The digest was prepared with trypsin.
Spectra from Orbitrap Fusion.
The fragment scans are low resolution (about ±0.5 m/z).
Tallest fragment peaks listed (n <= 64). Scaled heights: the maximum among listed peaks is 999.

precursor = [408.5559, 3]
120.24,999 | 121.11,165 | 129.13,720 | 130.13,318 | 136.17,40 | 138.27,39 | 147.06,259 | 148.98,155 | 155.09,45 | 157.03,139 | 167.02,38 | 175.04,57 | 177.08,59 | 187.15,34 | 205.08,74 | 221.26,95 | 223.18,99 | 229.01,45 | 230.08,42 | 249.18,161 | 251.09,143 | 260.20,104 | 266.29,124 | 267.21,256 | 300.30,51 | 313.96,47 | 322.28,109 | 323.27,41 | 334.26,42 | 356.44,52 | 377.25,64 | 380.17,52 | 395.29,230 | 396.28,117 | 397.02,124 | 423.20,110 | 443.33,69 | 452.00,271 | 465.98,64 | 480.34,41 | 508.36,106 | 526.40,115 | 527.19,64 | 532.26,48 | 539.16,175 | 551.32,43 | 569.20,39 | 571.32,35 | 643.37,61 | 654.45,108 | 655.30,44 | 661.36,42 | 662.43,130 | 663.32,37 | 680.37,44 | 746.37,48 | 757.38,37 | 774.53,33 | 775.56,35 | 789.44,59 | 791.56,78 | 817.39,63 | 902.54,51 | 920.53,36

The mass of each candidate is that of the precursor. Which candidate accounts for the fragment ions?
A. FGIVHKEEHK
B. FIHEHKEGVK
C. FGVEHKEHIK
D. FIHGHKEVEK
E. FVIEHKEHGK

Option C. Matches (b and y ions) = 3 for A, 4 for B, 11 for C, 3 for D and 4 for E.

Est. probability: 99%
Peak labels:
147.06 → y1
260.20 → y2
526.40 → y4
654.45 → y5
791.56 → y6
920.53 → y7
205.08 → b2
322.28 → b8³⁺
129.13 → y1-H2O
508.36 → y4-H2O
187.15 → b2-H2O
680.37 → b6-H2O
177.08 → a2
539.16 → y9²⁺ or b9²⁺
120.24 → Imm-F
655.30 → y5 iso1